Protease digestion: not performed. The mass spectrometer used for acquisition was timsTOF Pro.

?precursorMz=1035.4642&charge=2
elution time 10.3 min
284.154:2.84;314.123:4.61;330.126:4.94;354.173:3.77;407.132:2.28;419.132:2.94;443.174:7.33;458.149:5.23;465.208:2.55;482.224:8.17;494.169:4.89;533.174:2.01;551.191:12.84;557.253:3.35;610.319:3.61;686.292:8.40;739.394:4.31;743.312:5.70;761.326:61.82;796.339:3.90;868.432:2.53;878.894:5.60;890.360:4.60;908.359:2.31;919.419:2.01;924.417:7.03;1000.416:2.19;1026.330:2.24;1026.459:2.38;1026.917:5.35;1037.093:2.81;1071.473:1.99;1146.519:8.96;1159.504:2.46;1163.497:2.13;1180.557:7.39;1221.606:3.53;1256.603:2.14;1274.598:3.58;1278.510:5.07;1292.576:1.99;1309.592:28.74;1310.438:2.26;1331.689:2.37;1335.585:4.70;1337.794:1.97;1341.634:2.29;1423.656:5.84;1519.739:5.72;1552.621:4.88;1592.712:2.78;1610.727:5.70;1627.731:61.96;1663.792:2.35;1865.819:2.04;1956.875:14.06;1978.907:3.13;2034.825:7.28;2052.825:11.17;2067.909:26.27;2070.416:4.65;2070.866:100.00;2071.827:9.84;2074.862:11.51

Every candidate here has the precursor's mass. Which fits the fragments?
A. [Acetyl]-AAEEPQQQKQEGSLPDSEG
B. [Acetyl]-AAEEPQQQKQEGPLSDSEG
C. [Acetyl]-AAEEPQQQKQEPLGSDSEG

C; [Acetyl]-AAEEPQQQKQEPLGSDSEG.

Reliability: 99%
Fragment assignments:
y4 407.13
y5 494.17
y6 551.19
y8 761.33
y9 890.36
y11 1146.52
y12 1274.60
y15 1627.73
y16^2+ 878.89
y18 1956.88
b4 443.17
b7 796.34
b8 924.42
b10 1180.56
b11 1309.59
b13 1519.74
b15 1663.79
b17 1865.82
y6-H2O 533.17
y8-H2O 743.31
y10-H2O 1000.42
y15-NH3 1610.73
b11-NH3 1292.58
prec-H2O^2+ 1026.46
internal AEE 330.13
internal PQQ 354.17
internal PLGSDS 557.25